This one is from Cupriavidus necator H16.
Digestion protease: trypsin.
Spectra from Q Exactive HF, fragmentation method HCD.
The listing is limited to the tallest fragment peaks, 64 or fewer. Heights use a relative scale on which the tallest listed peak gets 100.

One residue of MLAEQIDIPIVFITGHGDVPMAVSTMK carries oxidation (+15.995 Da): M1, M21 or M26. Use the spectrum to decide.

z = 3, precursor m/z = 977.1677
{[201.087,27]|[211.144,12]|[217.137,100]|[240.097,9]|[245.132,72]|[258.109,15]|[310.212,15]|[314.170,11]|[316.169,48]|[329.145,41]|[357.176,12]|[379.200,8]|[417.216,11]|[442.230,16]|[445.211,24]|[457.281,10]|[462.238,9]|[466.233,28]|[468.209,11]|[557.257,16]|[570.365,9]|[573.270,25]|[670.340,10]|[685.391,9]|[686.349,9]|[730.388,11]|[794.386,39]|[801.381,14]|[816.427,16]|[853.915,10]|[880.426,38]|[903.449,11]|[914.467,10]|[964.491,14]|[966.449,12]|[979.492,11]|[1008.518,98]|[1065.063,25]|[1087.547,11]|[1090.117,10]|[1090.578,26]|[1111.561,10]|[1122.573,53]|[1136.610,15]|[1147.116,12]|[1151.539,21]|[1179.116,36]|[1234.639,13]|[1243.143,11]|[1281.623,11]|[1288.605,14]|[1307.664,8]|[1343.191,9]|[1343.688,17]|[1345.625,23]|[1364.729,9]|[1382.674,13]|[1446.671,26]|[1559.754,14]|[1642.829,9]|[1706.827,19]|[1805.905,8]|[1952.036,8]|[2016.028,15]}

Agreement with y3 at 379.200 and y4 at 466.233 is found for M21 but not for M26. Putting the modification on M21 matches b2 at 245.132, b3 at 316.169 and y19^2+ at 1008.518; putting it on M1 does not. The modification resides on M21; written in full, MLAEQIDIPIVFITGHGDVPM[+15.9949]AVSTMK.

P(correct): 0.99
Peak identities: 201.087 is int(AE) | 211.144 is int(IP) | 217.137 is a2 | 240.097 is int(EQ-H2O) | 245.132 is b2 | 258.109 is int(EQ) | 310.212 is int(PIV) | 314.170 is int(LAE) | 316.169 is b3 | 329.145 is int(AEQ) | 357.176 is int(QID) | 379.200 is y3 | 417.216 is a4 | 442.230 is int(LAEQ) | 445.211 is b4 | 457.281 is int(PIVF) | 466.233 is y4 | 570.365 is int(PIVFI) | 573.270 is b5 | 686.349 is b6 | 801.381 is b7 | 816.427 is y8-CH4SO | 853.915 is y16^2+ | 880.426 is y8 | 903.449 is y17^2+ | 914.467 is b8 | 979.492 is y9 | 1008.518 is y19^2+ | 1065.063 is y20^2+ | 1087.547 is y11-CH4SO | 1090.578 is y21-CH4SO^2+ | 1122.573 is y21^2+ | 1147.116 is y22-CH4SO^2+ | 1151.539 is y11 | 1179.116 is y22^2+ | 1234.639 is y23-NH3^2+ | 1243.143 is y23^2+ | 1281.623 is y13-CH4SO | 1288.605 is y12 | 1307.664 is y24^2+ | 1343.191 is y25^2+ | 1343.688 is y25^2+ isotope | 1345.625 is y13 | 1382.674 is y14-CH4SO | 1446.671 is y14 | 1559.754 is y15 | 1642.829 is y16-CH4SO | 1706.827 is y16 | 1805.905 is y17 | 1952.036 is y19-CH4SO | 2016.028 is y19